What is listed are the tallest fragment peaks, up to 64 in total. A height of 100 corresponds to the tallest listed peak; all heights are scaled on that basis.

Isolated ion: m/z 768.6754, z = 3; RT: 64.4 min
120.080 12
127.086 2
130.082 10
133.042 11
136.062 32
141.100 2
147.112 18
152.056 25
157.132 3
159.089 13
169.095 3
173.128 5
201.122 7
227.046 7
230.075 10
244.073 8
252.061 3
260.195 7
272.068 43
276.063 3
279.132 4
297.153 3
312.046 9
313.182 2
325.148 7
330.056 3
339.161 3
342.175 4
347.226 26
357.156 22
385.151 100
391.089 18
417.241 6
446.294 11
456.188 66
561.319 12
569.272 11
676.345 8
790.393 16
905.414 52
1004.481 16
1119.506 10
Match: C[Carbamidomethyl]Q[Ammonia-loss]LALQNVC[Carbamidomethyl]DDVDNDDVSLK [likely, 75%]
Fragment annotation:
120.080 12 unknown
127.086 2 unknown
130.082 10 unknown
133.042 11 a1
136.062 32 unknown
141.100 2 unknown
147.112 18 y1
152.056 25 unknown
157.132 3 unknown
159.089 13 unknown
169.095 3 unknown
173.128 5 int SL-CO
201.122 7 int SL
227.046 7 unknown
230.075 10 int DN
244.073 8 a2
252.061 3 unknown
260.195 7 y2
272.068 43 b2
276.063 3 int C[Carbamidomethyl]D
279.132 4 unknown
297.153 3 unknown
312.046 9 unknown
313.182 2 int ALQ
325.148 7 unknown
330.056 3 unknown
339.161 3 unknown
342.175 4 int QNV
347.226 26 y3
357.156 22 a3
385.151 100 b3
391.089 18 int C[Carbamidomethyl]DD
417.241 6 unknown
446.294 11 y4
456.188 66 b4
561.319 12 y5
569.272 11 b5
676.345 8 y6
790.393 16 y7
905.414 52 y8
1004.481 16 y9
1119.506 10 y10

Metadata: Material from Homo sapiens was analysed. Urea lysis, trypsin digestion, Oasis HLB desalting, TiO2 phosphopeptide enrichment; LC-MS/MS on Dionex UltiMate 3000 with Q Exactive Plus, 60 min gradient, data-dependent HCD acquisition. Experimental condition: material: cancer cell line. Protein digestion was performed with trypsin. The spectra were recorded on Q Exactive Plus.